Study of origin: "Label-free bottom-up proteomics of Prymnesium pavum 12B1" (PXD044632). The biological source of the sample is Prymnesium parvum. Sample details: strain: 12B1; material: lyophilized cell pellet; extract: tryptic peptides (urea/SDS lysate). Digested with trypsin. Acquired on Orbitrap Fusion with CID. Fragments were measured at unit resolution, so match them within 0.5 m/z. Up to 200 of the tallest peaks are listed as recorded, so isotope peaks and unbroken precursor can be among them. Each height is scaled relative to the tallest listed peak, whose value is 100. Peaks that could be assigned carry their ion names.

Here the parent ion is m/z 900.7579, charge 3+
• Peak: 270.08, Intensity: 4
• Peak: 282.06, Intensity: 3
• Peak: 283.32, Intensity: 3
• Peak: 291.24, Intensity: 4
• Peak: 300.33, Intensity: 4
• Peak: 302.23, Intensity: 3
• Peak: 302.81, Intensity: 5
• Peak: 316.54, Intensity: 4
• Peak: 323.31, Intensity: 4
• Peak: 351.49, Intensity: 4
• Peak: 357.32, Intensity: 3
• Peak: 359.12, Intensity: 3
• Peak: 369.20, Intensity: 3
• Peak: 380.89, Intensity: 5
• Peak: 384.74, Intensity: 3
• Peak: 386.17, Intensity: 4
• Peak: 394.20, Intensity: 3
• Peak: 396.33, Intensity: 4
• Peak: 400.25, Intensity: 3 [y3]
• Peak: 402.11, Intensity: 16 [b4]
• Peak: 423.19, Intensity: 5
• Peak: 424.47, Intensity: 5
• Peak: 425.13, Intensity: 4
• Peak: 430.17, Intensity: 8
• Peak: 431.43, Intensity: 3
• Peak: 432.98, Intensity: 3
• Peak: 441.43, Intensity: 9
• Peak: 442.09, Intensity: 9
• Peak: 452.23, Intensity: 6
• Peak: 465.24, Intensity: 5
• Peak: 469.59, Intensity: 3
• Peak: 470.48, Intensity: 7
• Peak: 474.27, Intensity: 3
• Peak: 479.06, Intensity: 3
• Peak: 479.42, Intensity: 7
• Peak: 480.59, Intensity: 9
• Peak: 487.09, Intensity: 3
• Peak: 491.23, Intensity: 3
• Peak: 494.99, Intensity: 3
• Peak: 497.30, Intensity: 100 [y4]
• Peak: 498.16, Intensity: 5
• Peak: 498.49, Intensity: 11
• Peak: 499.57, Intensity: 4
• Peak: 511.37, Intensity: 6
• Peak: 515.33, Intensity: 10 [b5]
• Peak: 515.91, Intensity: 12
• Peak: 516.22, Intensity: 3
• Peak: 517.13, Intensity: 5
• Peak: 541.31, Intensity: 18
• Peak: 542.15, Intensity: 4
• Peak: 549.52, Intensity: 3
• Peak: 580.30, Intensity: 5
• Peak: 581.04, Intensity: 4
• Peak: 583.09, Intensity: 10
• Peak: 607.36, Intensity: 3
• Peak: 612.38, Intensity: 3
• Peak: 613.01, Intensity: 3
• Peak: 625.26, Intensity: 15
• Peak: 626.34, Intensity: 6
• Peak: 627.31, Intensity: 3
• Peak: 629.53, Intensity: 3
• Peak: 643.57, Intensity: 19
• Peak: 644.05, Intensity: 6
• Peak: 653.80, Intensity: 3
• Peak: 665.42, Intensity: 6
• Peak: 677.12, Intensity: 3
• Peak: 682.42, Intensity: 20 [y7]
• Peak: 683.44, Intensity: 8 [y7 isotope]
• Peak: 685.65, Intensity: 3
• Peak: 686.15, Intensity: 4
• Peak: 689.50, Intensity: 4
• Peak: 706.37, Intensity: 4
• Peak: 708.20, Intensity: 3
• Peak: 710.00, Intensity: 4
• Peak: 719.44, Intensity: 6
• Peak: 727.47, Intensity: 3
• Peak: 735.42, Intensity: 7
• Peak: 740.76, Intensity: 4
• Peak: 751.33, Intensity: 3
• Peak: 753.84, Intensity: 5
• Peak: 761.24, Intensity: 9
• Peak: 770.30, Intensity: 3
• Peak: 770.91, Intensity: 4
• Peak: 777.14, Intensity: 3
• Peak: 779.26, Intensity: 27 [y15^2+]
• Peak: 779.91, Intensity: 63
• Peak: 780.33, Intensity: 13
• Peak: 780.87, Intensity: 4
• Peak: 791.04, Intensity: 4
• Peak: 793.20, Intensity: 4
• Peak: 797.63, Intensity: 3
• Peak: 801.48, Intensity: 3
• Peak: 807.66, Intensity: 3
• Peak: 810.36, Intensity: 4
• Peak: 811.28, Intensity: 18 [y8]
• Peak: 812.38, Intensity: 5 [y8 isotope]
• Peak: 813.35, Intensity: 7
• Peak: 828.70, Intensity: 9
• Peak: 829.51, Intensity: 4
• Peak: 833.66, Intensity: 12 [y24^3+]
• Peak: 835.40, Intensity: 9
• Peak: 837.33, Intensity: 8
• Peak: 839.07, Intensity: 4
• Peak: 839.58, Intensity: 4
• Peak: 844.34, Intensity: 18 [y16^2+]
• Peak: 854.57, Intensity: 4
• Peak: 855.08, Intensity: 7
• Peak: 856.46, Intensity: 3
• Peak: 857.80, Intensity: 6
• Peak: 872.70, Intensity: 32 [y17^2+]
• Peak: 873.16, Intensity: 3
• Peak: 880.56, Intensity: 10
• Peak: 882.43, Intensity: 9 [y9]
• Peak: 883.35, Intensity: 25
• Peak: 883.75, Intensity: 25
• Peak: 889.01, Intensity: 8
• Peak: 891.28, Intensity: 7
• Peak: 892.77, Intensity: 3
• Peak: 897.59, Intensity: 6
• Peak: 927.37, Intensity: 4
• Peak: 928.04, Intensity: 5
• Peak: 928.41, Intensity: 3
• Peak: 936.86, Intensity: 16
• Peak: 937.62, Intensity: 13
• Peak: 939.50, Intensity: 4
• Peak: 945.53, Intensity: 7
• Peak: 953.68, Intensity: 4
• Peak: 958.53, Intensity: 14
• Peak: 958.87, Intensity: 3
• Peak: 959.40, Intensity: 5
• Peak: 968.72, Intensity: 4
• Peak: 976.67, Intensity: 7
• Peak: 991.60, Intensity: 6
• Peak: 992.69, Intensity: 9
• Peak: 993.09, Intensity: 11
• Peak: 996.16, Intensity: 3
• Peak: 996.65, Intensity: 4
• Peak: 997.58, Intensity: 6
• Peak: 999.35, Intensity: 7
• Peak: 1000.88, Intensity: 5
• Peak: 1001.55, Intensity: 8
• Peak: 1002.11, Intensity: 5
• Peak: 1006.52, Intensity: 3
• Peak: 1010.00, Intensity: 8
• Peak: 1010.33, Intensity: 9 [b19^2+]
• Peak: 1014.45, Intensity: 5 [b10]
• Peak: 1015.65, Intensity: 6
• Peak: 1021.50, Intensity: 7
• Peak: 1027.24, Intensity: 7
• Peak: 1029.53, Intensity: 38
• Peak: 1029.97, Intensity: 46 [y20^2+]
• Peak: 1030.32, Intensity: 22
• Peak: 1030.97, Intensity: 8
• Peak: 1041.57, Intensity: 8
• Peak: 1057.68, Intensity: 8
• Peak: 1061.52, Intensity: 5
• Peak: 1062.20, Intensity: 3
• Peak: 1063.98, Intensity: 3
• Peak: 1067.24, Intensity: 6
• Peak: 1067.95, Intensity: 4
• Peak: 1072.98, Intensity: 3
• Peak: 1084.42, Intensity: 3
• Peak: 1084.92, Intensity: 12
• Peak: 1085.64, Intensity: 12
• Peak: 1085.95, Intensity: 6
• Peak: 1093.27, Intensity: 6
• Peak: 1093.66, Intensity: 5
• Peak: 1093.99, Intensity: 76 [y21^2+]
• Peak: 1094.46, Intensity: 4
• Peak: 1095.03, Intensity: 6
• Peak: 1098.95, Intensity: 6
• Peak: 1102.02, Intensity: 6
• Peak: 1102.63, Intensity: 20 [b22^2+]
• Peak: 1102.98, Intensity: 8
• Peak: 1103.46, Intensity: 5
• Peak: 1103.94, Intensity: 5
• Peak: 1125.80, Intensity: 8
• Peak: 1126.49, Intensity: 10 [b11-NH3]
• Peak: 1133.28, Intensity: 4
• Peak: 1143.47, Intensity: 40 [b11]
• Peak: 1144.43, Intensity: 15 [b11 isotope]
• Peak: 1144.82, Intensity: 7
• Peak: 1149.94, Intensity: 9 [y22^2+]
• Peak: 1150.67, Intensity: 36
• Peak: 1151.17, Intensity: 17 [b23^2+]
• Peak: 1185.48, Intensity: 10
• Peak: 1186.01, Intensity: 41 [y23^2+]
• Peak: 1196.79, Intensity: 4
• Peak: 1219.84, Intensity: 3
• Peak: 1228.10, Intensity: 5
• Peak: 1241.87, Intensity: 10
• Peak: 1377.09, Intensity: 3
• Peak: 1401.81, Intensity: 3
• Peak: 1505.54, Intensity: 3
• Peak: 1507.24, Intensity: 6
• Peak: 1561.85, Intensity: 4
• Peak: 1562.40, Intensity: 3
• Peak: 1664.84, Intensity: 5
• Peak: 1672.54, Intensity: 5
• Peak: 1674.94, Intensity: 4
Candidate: TTQALQGQEGEPHQQNAAEGGAPPQR
Confidence: near certain
Error: -4.8 ppm
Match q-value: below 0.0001
Protein: Uncharacterized protein (AB1Y20_011039, A0AB34IN68)
Organism: Prymnesium parvum